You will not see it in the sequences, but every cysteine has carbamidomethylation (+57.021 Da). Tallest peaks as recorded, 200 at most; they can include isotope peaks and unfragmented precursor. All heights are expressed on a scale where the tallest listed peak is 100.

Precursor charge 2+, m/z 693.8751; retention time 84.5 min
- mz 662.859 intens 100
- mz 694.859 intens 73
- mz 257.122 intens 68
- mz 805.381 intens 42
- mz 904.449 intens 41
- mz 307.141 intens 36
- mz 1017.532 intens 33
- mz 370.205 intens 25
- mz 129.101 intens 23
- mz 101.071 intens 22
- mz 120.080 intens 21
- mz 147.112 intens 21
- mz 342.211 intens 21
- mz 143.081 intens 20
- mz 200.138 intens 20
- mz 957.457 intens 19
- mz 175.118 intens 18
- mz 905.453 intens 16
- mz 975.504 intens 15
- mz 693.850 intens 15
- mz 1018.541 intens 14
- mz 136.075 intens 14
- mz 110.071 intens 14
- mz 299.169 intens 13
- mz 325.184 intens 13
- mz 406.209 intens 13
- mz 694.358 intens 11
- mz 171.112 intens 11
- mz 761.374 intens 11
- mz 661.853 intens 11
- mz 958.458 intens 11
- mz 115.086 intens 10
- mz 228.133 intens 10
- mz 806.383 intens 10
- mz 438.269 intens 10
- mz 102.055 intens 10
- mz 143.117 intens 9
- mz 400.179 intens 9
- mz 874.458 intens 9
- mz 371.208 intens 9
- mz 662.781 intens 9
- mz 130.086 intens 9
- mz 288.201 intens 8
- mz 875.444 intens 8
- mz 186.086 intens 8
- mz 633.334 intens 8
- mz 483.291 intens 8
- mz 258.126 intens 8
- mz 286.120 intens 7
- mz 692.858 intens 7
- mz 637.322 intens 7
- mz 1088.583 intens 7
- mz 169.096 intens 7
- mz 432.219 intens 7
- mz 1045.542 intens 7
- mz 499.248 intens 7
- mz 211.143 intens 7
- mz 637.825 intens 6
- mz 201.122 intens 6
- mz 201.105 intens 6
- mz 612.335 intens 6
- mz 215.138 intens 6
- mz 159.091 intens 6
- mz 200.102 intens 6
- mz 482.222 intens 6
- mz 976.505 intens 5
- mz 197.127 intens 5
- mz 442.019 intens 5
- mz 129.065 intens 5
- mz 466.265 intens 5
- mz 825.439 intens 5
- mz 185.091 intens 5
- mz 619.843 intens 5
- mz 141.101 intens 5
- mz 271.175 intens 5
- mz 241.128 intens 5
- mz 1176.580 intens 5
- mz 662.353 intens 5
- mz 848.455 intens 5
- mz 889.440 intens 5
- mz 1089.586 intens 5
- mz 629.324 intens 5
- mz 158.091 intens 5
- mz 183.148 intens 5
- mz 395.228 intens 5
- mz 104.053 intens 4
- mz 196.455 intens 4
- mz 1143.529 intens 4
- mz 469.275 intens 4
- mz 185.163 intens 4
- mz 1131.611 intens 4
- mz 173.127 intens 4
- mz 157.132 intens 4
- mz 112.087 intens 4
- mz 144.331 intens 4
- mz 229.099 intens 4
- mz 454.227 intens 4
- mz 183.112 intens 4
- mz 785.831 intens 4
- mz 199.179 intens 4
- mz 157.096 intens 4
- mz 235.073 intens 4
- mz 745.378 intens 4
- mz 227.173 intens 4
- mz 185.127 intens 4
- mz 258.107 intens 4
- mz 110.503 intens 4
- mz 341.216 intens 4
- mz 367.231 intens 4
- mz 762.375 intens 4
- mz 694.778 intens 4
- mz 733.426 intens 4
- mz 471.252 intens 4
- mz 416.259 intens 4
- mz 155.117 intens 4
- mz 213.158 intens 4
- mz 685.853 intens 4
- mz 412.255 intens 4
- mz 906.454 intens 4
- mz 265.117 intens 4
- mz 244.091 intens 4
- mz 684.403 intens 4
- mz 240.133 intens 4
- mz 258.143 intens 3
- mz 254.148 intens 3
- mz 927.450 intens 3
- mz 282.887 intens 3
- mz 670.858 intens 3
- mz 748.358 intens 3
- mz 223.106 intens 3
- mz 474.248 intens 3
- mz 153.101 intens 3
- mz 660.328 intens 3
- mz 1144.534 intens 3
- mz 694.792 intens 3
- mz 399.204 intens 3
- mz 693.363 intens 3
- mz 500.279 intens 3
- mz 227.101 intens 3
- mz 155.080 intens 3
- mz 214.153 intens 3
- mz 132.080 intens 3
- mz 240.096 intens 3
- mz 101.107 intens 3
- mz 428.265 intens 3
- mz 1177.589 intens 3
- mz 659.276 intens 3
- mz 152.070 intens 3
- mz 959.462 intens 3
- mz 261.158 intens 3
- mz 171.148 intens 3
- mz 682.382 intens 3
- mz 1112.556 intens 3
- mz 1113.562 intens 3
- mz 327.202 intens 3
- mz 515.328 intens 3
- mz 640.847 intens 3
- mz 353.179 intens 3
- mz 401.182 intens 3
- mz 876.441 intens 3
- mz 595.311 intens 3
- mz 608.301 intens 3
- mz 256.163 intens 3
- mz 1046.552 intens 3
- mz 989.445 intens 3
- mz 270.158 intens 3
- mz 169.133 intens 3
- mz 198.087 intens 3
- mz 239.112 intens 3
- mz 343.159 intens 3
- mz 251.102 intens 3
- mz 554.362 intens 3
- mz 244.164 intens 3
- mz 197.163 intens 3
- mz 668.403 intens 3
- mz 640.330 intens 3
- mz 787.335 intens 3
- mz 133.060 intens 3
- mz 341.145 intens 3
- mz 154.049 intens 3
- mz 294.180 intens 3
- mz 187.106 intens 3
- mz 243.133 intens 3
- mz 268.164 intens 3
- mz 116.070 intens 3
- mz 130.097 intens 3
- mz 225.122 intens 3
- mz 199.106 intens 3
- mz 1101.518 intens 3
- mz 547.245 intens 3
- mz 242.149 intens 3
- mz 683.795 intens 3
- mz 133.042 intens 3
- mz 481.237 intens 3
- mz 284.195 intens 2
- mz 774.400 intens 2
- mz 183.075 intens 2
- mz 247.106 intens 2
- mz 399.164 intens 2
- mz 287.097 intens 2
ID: AANILVGDNLVCK - 99%
Mods: only the fixed ones
Theoretical neutral mass: 1385.7337 Da
Precursor error: +1.4 ppm
Share of listed intensity explained: 33%
Backbone bonds with an ion: 10 of 12
Measured neutral mass: 1385.736 Da
Labelled peaks:
Imm-K 101.107
a2 115.086
y1-H2O 129.101
y1-NH3 130.086
Imm-C(cam) 133.042
b2 143.081
y1 147.112
b3-H2O 239.112
b3-NH3 240.096
b3 257.122
b3 isotope 258.126
internal GDN 287.097
internal ANI 299.169
y2 307.141
internal NLV 327.202
internal NIL 341.216
a4 342.211
internal DNL 343.159
b4-NH3 353.179
b4 370.205
b4 isotope 371.208
internal GDNL 400.179
internal GDNL isotope 401.182
y3 406.209
internal ANIL 412.255
b5-NH3 466.265
b5 483.291
y5 633.334
y6 748.358
y7 805.381
y7 isotope 806.383
y8 904.449
y8 isotope 905.453
y8 2nd isotope 906.454
y9 1017.532
y9 isotope 1018.541

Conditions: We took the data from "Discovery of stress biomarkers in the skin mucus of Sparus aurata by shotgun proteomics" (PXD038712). Species: Sparus aurata. Sample conditions: material: skin mucus; treatment: repeated net-handling. The protease used was trypsin. The instrument was Q Exactive.